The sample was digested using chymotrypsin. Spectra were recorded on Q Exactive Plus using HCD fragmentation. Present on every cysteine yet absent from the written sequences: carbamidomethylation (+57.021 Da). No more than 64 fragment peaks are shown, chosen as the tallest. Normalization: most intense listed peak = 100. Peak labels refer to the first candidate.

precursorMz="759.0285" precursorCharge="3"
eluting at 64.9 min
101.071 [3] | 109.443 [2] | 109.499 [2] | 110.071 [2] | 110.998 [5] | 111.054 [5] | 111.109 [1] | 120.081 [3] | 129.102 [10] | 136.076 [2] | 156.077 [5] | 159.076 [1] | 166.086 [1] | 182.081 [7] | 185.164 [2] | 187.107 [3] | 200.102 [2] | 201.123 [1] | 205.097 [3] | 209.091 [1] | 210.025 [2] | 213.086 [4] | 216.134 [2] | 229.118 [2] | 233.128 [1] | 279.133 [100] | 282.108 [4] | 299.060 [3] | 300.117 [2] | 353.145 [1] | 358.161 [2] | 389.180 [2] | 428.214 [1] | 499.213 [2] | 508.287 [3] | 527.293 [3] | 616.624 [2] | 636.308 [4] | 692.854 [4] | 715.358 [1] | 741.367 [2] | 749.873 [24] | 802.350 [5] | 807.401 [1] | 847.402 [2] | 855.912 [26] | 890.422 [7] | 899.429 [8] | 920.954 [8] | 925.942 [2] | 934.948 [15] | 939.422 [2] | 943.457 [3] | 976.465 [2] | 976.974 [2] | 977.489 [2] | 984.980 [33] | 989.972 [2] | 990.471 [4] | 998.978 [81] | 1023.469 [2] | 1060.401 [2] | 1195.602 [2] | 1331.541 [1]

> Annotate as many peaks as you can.
182.081 (y1+ +Y), 279.133 (y2+ +P), 527.293 (b5+), 802.350 (b7+ +CD), 636.308 (b11++), 692.854 (b12++ +I), 749.873 (b13++ +N), 855.912 (b15++ +PD), 899.429 (b16++ +S), 934.948 (b17++ +A), 998.978 (b18++ +Q), 389.180 (y3-H2O+), 741.367 (b13-NH3++), 847.402 (b15-NH3++), 890.422 (b16-H2O++), 925.942 (b17-H2O++), 989.972 (b18-H2O++), 990.471 (b18-NH3++), 159.076 (SA internal), 200.102 (AQ internal), 213.086 (PD internal), 282.108 (PDS-H2O internal), 300.117 (PDS internal), 499.213 (PDSAQ internal), 101.071 (imm(Q)), 136.076 (imm(Y))

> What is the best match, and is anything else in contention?
* AAIRDCDRAIEINPDSAQPY (confident, 99%)

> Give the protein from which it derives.
Putative protein FAM10A4 (ST13P4, Q8IZP2), residues 162 to 181 (shared; other genes: 1).

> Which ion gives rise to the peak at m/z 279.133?
What appears at m/z 279.133 is y2+, namely the last 2 residues (PY), charge 1+.